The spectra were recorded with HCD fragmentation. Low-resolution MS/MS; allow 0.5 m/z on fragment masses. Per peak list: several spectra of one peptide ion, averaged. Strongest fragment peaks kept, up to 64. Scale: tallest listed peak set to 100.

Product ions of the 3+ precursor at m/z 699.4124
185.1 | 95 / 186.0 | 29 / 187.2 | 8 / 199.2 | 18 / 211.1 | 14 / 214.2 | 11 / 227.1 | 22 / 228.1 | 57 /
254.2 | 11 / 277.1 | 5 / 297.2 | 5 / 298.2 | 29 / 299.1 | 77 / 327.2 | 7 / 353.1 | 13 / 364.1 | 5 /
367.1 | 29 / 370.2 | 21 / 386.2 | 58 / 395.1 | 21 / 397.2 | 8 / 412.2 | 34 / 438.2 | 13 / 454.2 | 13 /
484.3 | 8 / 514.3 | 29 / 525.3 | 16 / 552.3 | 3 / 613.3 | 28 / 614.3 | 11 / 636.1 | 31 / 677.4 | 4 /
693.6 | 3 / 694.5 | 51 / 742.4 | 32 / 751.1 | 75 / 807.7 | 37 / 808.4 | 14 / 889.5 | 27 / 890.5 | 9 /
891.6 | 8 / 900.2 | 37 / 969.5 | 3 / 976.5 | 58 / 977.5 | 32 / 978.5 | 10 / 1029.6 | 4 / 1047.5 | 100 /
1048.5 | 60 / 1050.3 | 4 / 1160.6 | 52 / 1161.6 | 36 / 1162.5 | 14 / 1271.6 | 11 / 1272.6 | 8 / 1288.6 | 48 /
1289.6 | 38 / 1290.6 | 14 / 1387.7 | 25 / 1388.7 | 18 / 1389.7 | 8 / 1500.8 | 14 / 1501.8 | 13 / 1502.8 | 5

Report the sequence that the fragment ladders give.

In neutral form, the 3+ precursor at m/z 699.4124 has a mass of 2095.215 Da.

Reading the y ions from the C-terminus, with water plus a proton (19.018) as the start:
y 386.2: +367.2 = an unassigned stretch
y 514.3: +128.1 = K/Q
y 613.3: +99.0 = V
y 742.4: +129.1 = E
y 889.5: +147.1 = F
y 976.5: +87.0 = S
y 1047.5: +71.0 = A
y 1160.6: +113.1 = L/I
y 1288.6: +128.0 = K/Q
y 1387.7: +99.1 = V
y 1500.8: +113.1 = L/I
MH+ - last y ion: 595.4 = an unassigned stretch

b ions read from the N-terminal end; the starting point is a proton (1.007):
b2 185.1: +184.1 = possibly A + L/I, or P + S
b3 298.2: +113.1 = L/I
b4 412.2: +114.0 = N

From b 412.2, y 1500.8 and the neutral mass: 184.2 = possibly A + L/I, or P + S

From these steps alone: [gap 184.1]LN[gap 184.2]LV(K/Q)LASFEV(K/Q)[gap 367.2]. Leu and Ile weigh the same, so both are written L.

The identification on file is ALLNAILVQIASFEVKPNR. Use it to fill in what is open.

184.1 Da is AL, whose residues add up to 184.121.
184.2 Da is AI, whose residues add up to 184.121.
367.2 Da is PNR, whose residues add up to 367.197.
The peptide's calculated mass is 2095.215 Da.

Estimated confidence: confident, 99%
Fragment annotation:
b2 185.1
b3 298.2
y3 386.2
b4-NH3 395.1
b4 412.2
y4 514.3
b10 2+ 525.3
y5 613.3
y5 iso1 614.3
p-H2O 3+ 693.6
y12 2+ 694.5
y6 742.4
y13 2+ 751.1
y14 2+ 807.7
y7 889.5
y7 iso1 890.5
y16 2+ 900.2
y8 976.5
y8 iso1 977.5
y9-H2O 1029.6
y9 1047.5
y9 iso1 1048.5
y10 1160.6
y10 iso1 1161.6
y11-NH3 1271.6
y11-NH3 iso1 1272.6
y11 1288.6
y11 iso1 1289.6
y12 1387.7
y12 iso1 1388.7
y13 1500.8
y13 iso1 1501.8